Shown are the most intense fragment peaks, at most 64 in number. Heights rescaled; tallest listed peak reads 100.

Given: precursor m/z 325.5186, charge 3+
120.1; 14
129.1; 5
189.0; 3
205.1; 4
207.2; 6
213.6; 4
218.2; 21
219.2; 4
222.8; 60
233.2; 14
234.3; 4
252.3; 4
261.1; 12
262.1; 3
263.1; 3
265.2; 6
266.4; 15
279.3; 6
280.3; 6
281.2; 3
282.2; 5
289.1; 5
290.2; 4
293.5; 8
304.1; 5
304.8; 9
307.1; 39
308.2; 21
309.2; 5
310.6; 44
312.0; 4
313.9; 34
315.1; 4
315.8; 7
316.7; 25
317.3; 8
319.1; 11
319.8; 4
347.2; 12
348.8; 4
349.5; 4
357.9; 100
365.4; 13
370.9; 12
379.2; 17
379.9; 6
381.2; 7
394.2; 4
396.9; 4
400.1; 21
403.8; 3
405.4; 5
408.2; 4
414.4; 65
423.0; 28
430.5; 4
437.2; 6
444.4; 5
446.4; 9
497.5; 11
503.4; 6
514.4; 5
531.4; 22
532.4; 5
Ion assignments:
218.2 → y2
347.2 → y3
444.4 → y4
222.8 → y4++
357.9 → y6++
414.4 → y7++
261.1 → b2
531.4 → b4
266.4 → b4++
379.2 → b6++
120.1 → immonium F
532.4 → b4 isotope
Plausible peptides: {"FLRNPEAK": 0.99}
Modifications: none
Elemental formula: C44H71N13O12
Intensity explained: 42%
Precursor neutral mass: 973.534 Da
Order taken from the database: R3-N4, A7-K8

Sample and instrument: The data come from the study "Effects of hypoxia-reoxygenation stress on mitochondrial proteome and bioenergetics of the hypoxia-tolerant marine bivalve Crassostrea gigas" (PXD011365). Material from Magallana gigas was analysed. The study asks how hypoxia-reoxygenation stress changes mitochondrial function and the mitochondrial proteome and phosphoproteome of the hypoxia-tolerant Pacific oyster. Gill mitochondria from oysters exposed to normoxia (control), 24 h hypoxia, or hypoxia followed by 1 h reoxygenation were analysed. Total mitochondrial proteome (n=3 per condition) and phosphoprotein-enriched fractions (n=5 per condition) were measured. Recorded for this sample: material: gill mitochondria. enzyme=trypsin. Fragmented using CID. Low-resolution MS/MS; allow 0.5 m/z on fragment masses.